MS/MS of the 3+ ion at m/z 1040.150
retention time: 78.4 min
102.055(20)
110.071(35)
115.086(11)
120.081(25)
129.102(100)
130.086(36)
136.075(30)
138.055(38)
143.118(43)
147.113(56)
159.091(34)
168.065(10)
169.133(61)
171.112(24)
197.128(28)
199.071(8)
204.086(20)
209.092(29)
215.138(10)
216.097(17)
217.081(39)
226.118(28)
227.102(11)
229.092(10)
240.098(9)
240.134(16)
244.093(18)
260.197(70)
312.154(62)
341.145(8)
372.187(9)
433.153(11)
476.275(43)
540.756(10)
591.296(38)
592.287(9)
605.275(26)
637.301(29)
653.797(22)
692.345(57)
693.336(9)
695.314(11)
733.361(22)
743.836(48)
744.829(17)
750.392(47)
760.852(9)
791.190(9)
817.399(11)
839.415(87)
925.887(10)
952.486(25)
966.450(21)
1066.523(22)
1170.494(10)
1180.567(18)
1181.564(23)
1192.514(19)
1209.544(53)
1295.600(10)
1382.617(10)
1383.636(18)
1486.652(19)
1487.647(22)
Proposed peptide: NKEQHLSENEPVDTNSDNNLFTDTDLK at M+1 (likely); NKEQHLSENEPVDTNSDN(+0.98)NLFTDTDLK (long shot)
Taxon: Homo sapiens
Neutral mass: 3117.428 Da (M+1 peak)
Peak identities for the first candidate: {"immonium E": 102.055, "immonium H": 110.071, "immonium F": 120.081, "y(1)-H2O": 129.102, "y(1)-NH3": 130.086, "y(1)": 147.113, "internal PV-CO": 169.133, "internal PV": 197.128, "internal SE-H2O": 199.071, "internal EP-H2O": 209.092, "internal TN": 216.097, "internal SE": 217.081, "b(2)-NH3": 226.118, "internal EP": 227.102, "internal NN": 229.092, "internal EN": 244.093, "y(2)": 260.197, "internal PVD": 312.154, "internal NEP": 341.145, "b(3)": 372.187, "internal TDTD": 433.153, "y(4)": 476.275, "b(9)^2": 540.756, "y(5)": 591.296, "b(10)^2": 605.275, "b(5)": 637.301, "b(11)^2": 653.797, "y(6)": 692.345, "b(6)-NH3": 733.361, "b(6)": 750.392, "b(13)^2": 760.852, "y(7)": 839.415, "y(8)": 952.486, "b(8)": 966.450, "y(9)": 1066.523, "y(10)": 1180.567, "y(10) iso1": 1181.564, "b(10)-NH3": 1192.514, "b(10)": 1209.544, "y(11)": 1295.600, "y(12)": 1382.617}

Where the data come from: The sample was sourced from Homo sapiens. Sample details: material: peripheral blood mononuclear cells; treatment: inflammatory stimulation; extract: nuclear proteins; method: Q Exactive LC-MS/MS. Proteins were cut into peptides with trypsin. Fragmentation used: HCD.